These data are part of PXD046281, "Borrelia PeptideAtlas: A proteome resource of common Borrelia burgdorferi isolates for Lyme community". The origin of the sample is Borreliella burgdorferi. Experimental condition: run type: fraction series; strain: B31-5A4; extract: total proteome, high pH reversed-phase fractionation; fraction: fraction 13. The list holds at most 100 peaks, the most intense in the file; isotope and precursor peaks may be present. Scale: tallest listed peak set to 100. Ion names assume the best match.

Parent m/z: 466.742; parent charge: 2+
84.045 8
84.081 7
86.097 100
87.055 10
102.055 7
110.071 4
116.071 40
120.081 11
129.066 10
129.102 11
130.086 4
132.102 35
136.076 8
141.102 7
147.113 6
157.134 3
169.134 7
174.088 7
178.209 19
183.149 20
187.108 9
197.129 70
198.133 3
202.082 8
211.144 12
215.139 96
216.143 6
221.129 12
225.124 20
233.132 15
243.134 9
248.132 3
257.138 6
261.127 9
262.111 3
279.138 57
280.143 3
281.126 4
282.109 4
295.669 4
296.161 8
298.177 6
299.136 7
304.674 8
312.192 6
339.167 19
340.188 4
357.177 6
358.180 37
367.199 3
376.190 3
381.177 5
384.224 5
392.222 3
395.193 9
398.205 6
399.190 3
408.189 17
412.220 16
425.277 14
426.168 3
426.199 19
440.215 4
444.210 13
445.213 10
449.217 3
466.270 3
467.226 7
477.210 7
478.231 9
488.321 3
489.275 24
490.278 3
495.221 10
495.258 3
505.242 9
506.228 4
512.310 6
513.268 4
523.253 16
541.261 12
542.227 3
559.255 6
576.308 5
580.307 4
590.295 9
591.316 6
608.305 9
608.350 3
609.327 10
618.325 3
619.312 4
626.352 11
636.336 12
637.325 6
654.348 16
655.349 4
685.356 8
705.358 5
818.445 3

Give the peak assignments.
m/z 132.102: y1 +I
m/z 279.138: y2 +M[+15.9949]
m/z 392.222: y3 +I
m/z 489.275: y4 +P
m/z 576.308: y5 +S
m/z 243.134: b2 +EI
m/z 357.177: b3 +N
m/z 444.210: b4 +S
m/z 541.261: b5 +P
m/z 654.348: b6 +I
m/z 261.127: y2-H2O
m/z 425.277: y4-CH4SO
m/z 512.310: y5-CH4SO
m/z 225.124: b2-H2O
m/z 339.167: b3-H2O
m/z 426.199: b4-H2O
m/z 523.253: b5-H2O
m/z 636.336: b6-H2O
m/z 637.325: b6-NH3
m/z 102.055: a1
m/z 215.139: a2
m/z 513.268: a5
m/z 626.352: a6
m/z 174.088: NS-CO internal
m/z 183.149: PI-CO internal
m/z 202.082: NS internal
m/z 211.144: PI internal
m/z 281.126: NSP-H2O internal
m/z 298.177: SPI internal
m/z 299.136: NSP internal
m/z 358.180: PIM[+15.9949] internal
m/z 412.220: INSP internal
m/z 445.213: SPIM[+15.9949] internal
m/z 84.045: immonium E-H2O
m/z 86.097: immonium L/I
m/z 87.055: immonium N
m/z 216.143: a2 M+1
m/z 280.143: y2 M+1
m/z 490.278: y4 M+1
m/z 655.349: b6 M+1

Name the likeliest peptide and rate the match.
EINSPIM[+15.9949]I (prob. 0.99)

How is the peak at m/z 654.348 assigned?
Assignment for m/z 654.348: b6, i.e. the first 6 residues (EINSPI), charge 1+.